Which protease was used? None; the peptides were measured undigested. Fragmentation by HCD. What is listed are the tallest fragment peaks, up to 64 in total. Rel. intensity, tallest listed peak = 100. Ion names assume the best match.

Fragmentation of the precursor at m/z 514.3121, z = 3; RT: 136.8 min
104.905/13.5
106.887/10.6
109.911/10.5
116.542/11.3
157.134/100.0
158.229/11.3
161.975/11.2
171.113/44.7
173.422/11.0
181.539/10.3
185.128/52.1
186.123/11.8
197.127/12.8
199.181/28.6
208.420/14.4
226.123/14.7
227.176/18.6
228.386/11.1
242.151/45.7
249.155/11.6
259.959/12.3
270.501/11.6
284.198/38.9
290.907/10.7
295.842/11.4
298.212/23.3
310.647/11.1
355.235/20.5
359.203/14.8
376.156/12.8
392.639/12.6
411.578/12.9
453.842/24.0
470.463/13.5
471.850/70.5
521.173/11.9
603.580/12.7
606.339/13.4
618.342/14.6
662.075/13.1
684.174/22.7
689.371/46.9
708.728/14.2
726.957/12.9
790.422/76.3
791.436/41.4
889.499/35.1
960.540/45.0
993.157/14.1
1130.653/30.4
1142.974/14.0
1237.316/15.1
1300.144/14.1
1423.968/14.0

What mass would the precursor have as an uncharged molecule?
1539.914 Da, obtained as 3 × (m/z − 1.00728).

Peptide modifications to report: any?
Nope.

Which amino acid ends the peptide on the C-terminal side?
Proline (P)

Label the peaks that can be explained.
y3 at 359.203; y5 at 618.342; y6 at 689.371; y7 at 790.422; y8 at 889.499; y9 at 960.540; y11 at 1130.653; b2 at 185.128; b3 at 298.212; a2 at 157.134; GLA internal at 242.151; LLG internal at 284.198; LGLA internal at 355.235

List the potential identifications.
AILLGLAVTAMKSRP (prob. 0.99)

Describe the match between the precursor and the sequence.
Against the calculated m/z of 514.3130, the error is -1.7 ppm.

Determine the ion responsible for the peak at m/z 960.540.
That peak, m/z 960.540, is y9: the last 9 residues (AVTAMKSRP), charge 1+.

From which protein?
HIG1 domain family member 2A, mitochondrial (HIGD2A, Q9BW72), residues 92 to 106.